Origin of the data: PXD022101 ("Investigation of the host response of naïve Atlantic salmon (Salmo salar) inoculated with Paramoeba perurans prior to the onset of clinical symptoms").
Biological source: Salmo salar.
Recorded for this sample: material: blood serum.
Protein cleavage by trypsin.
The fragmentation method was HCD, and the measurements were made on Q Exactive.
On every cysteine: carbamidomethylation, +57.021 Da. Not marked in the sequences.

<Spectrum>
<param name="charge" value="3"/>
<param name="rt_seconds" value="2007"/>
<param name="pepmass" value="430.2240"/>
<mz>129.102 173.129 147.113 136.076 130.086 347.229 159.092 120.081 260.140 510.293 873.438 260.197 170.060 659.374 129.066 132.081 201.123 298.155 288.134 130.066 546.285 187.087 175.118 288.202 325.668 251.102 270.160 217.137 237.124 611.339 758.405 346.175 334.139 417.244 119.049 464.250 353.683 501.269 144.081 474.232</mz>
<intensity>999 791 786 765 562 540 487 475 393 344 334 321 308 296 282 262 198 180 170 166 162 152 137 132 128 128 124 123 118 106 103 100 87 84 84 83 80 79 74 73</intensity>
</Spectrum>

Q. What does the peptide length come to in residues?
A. Length: 10 residues.

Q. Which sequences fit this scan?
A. TWKDFTYSLK (prob. 0.99)

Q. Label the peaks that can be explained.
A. 129.102 = y1-H2O, 173.129 = internal SL-CO, 147.113 = y1, 136.076 = imm(Y), 130.086 = y1-NH3, 347.229 = y3, 159.092 = imm(W), 120.081 = imm(F), 260.140 = a2, 510.293 = y4, 873.438 = y7, 260.197 = y2, 201.123 = internal SL, 288.134 = b2, 251.102 = internal YS, 611.339 = y5, 758.405 = y6, 501.269 = y8 2+

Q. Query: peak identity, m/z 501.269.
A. m/z 501.269 is y8 2+: the last 8 residues (KDFTYSLK), charge 2+.

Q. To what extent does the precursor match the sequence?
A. The error is +0.2 ppm relative to the theoretical m/z of 430.2239.